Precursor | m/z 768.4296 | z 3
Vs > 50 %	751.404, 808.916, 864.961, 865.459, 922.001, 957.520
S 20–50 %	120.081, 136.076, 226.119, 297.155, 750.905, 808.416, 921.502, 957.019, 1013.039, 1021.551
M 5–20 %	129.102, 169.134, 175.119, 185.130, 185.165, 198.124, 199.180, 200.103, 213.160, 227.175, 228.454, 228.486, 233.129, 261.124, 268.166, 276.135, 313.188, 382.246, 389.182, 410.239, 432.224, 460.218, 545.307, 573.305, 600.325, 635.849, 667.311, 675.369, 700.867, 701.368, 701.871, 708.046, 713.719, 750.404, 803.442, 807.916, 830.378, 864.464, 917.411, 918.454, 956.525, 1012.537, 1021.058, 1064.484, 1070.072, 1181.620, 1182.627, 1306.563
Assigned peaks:
m/z 136.076: immonium Y
m/z 120.081: immonium F
m/z 185.165: a2
m/z 750.404: y13-H2O^2+
m/z 213.160: b2
m/z 129.102: y1-H2O
m/z 918.454: y8
m/z 1070.072: b19-H2O^2+
Leading candidate: VLALELFEQITKGVDYIHSK (prob. 60%)
Probably mixed in: QFLPVAFPVGNAFSYYQSNR (3+), giving y1 175.119, b2 276.135, y5 667.311, b7 803.442, y6 830.378, y7 917.411, y8 1064.484

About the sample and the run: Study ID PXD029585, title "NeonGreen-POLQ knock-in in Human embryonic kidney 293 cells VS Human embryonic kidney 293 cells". Organism of origin: Homo sapiens. Proteolysis was carried out with trypsin. The fragmentation method was HCD, and the measurements were made on Orbitrap Exploris 480.